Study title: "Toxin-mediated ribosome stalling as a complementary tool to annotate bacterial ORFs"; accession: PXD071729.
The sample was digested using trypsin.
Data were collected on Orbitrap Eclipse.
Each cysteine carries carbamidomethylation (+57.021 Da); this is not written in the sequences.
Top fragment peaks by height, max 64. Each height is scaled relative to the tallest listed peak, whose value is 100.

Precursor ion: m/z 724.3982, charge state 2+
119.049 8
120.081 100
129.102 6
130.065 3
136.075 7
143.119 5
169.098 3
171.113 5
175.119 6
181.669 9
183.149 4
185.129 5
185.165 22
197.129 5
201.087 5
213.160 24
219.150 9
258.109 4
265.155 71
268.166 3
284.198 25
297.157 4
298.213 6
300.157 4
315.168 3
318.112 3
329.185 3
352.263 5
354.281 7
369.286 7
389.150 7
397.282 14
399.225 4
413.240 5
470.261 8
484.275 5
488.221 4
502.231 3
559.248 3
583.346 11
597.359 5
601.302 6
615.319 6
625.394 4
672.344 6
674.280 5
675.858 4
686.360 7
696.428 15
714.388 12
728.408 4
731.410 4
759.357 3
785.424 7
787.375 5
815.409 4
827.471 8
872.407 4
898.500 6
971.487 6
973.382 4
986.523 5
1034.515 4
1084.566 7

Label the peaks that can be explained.
265.16 y2 +FV, 213.16 b2 +VL, 284.20 b3 +A, 397.28 b4 +L, 625.39 b6 +ID, 696.43 b7 +A, 827.47 b8 +M, 898.50 b9 +A, 1084.57 b11 +EG, 185.17 a2, 369.29 a4, 185.13 LA internal, 201.09 AE internal, 258.11 AEG internal, 298.21 LAL internal, 300.16 IDA internal, 318.11 DAM internal, 389.15 DAMA internal, 413.24 ALID internal, 120.08 imm. F

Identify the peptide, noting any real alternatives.
VLALIDAMAEGVFV [0.99]